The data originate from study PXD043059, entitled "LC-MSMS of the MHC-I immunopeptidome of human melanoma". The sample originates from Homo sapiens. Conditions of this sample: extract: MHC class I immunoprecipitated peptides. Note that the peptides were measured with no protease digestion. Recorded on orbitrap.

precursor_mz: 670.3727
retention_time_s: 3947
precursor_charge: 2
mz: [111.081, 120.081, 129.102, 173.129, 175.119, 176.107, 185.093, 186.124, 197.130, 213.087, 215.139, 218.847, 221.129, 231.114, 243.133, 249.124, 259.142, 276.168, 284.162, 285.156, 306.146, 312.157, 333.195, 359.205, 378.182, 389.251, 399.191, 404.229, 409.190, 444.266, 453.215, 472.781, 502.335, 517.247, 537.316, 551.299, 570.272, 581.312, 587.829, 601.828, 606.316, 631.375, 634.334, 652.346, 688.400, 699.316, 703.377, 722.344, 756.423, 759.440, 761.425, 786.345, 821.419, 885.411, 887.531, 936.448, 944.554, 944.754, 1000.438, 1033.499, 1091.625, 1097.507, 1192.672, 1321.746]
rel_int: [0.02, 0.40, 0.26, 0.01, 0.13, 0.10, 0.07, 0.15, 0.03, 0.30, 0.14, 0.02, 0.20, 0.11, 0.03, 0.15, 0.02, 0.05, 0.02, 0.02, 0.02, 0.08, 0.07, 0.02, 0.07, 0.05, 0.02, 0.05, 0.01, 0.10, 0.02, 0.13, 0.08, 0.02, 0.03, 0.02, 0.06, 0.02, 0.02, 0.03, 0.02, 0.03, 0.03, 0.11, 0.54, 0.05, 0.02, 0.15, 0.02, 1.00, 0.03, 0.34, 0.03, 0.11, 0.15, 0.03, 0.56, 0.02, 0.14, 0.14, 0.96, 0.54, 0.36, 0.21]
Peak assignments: 120.08 immonium F; 175.12 y1; 186.12 internal GK; 197.13 internal LT-H2O; 215.14 internal LT; 221.13 a2; 231.11 b2-H2O; 249.12 b2; 259.14 y2-NH3; 276.17 y2; 306.15 internal TFG; 333.20 internal FGK; 378.18 b3-H2O; 389.25 y3; 404.23 internal FGKA; 444.27 y8++; 453.22 b4; 472.78 y9++; 502.34 y4; 581.31 b5; 587.83 y11-H2O++; 631.38 y5; 634.33 b6-H2O; 652.35 b6; 688.40 y6; 759.44 y7; 887.53 y8; 944.55 y9; 1091.63 y10; 1192.67 y11
Putative IDs:
1) FTFGKAGEILTR 0.99
Modified residues: none; Monoisotopic mass: 1338.7296 Da; Share of listed intensity explained: 66%; Backbone bonds with an ion: 11 of 11; Organism: Homo sapiens; Measured neutral mass: 1338.731 Da
Further peaks fit a co-eluting peptide: ELPDVSEFM(+15.99)TR (2+, m/z 670.31): 243.13 b2; 570.27 y4; 699.32 y5; 786.35 y6; 885.41 y7; 1000.44 y8